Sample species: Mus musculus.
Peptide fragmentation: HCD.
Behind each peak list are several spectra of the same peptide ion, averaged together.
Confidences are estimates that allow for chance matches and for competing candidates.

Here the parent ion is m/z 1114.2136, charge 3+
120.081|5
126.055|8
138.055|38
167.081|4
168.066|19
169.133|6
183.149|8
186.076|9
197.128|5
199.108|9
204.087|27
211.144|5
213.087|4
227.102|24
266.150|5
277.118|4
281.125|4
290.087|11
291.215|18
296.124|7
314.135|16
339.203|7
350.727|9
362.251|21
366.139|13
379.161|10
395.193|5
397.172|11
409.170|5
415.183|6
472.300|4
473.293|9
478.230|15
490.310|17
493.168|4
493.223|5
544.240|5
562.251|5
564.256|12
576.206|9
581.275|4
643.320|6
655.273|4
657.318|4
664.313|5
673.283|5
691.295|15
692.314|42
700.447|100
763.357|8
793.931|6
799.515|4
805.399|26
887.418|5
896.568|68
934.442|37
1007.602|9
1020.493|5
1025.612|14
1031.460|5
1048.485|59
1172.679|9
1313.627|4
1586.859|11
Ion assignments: 120.081 = F immonium, 169.133 = int(PV-28), 183.149 = int(LP-28), 197.128 = int(PV), 199.108 = int(PE-28), 211.144 = int(LP), 227.102 = int(PE), 277.118 = int(FE), 291.215 = y1, 296.124 = int(PES-18), 314.135 = int(PES), 339.203 = int(PIQ), 350.727 = y5^2, 362.251 = y2, 415.183 = int(PEST), 472.300 = y3-18, 490.310 = y3, 493.168 = int(PS(+79.97)VE), 493.223 = b3, 562.251 = int(PESTF), 564.256 = b4, 664.313 = a5, 691.295 = int(PESTFE), 692.314 = b5, 700.447 = y5, 793.931 = y13^2, 799.515 = y6, 805.399 = b6, 896.568 = y7, 934.442 = b7, 1007.602 = y8-18, 1020.493 = a8, 1025.612 = y8, 1031.460 = b8-17, 1048.485 = b8, 1172.679 = y9, 1313.627 = b11-98, 1586.859 = y13
Top candidate: (+144.10)-STC(+57.02)AQLENPS(+79.97)VETLPESTFEPVPIQAK(+144.10)
P(correct): 0.95
Theoretical neutral mass: 3339.6189 Da
Taxon: Mus musculus
Residues the ladder does not order: S1-C3, P9-L14, P15-T18, P23-I24